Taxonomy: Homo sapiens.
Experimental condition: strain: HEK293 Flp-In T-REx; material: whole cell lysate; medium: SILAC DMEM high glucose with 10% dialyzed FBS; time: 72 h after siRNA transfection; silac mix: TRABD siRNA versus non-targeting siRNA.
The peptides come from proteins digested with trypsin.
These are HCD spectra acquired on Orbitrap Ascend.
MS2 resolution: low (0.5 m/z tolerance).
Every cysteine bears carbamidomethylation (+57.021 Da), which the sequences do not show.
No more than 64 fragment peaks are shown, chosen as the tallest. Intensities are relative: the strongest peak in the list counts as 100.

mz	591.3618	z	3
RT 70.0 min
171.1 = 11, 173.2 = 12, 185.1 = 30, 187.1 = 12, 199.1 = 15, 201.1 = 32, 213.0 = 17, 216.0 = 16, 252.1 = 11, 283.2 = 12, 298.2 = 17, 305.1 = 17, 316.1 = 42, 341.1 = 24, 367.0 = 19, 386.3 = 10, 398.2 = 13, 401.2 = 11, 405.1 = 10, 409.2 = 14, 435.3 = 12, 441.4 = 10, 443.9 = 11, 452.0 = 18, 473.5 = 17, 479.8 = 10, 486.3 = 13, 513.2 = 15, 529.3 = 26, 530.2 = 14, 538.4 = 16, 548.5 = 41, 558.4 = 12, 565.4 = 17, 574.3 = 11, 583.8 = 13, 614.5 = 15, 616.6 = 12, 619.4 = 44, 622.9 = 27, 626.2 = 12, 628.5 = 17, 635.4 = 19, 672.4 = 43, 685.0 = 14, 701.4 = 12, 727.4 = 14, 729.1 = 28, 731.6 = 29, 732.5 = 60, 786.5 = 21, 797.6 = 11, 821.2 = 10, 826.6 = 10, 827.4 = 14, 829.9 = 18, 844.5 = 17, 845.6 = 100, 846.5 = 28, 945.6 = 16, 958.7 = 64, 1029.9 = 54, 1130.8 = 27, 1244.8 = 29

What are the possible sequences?
LSDLVNTAILIALNK[+8.0142]R[+10.0083]
Certainty: secure, 99%

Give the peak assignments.
| m/z | ion |
|---|---|
| 185.1 | y1+ |
| 435.3 | y3+ |
| 548.5 | y4+ |
| 619.4 | y5+ |
| 732.5 | y6+ |
| 367.0 | y6++ |
| 845.6 | y7+ |
| 958.7 | y8+ |
| 479.8 | y8++ |
| 1029.9 | y9+ |
| 1130.8 | y10+ |
| 1244.8 | y11+ |
| 622.9 | y11++ |
| 672.4 | y12++ |
| 729.1 | y13++ |
| 829.9 | y15++ |
| 201.1 | b2+ |
| 316.1 | b3+ |
| 821.2 | y15-H2O++ |
| 298.2 | b3-H2O+ |
| 173.2 | a2+ |
| 401.2 | a4+ |
| 846.5 | y7+ isotope |

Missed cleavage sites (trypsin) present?
No, none.